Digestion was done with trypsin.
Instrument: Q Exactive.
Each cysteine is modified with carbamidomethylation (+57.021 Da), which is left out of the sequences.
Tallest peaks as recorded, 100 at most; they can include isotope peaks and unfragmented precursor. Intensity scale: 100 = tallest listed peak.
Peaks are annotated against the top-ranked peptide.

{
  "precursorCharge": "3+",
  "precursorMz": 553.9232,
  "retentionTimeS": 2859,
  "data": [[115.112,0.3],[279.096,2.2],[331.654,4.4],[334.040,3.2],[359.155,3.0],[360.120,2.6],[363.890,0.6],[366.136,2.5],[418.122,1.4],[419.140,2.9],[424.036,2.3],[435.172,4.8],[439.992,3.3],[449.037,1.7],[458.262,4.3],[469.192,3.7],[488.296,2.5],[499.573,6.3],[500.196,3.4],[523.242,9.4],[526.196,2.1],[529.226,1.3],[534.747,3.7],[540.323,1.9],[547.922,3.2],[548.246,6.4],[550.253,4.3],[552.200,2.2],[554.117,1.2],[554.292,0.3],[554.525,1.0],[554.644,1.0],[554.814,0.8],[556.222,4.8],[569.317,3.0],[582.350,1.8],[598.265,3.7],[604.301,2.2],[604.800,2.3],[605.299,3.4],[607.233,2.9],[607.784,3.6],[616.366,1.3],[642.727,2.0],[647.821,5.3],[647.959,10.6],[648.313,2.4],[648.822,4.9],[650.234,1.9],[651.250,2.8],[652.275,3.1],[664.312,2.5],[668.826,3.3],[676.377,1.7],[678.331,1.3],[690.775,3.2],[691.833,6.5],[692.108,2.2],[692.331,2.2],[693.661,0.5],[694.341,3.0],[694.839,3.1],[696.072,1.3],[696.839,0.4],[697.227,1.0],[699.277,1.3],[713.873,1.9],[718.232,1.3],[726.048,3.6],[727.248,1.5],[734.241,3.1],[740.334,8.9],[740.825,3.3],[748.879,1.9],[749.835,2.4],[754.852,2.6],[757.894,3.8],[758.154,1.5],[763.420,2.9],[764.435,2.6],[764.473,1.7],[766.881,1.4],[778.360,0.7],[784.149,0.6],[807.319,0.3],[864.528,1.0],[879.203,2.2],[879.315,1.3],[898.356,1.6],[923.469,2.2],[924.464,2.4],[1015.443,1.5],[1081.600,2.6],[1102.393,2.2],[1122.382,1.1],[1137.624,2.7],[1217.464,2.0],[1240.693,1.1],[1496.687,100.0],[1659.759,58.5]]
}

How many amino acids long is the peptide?
Length: 13 residues.

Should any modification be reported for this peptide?
Yes, the following: deamidation on N2.

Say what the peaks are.
y5 (616.366); y7 +CF (923.469); y9++ +FH (604.301); y10++ +S (647.821); y12 +N[Deamidated]S (1496.687); b2 +YN[Deamidated] (279.096); b3 +S (366.136); b10++ (651.250); y12-NH3++ (740.334); b7-H2O (879.315); b10-NH3++ (642.727); b11-NH3++ (699.277); p-H2O+++ (547.922); p-NH3+++ (548.246); p (1659.759); y9++ M+1 (604.800); y9++ M+2 (605.299); y7 M+1 (924.464)

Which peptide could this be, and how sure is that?
1) YN[Deamidated]SSFHCFQEIVK (95%)

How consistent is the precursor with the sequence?
A theoretical m/z of 553.9206 puts the error at +4.7 ppm.

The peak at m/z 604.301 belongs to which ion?
The peak at m/z 604.301 belongs to y9++, i.e. the last 9 residues (FHCFQEIVK), charge 2+.

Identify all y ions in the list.
y5, y7, y9, y10 and y12.

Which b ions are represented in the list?
b2, b3 and b10.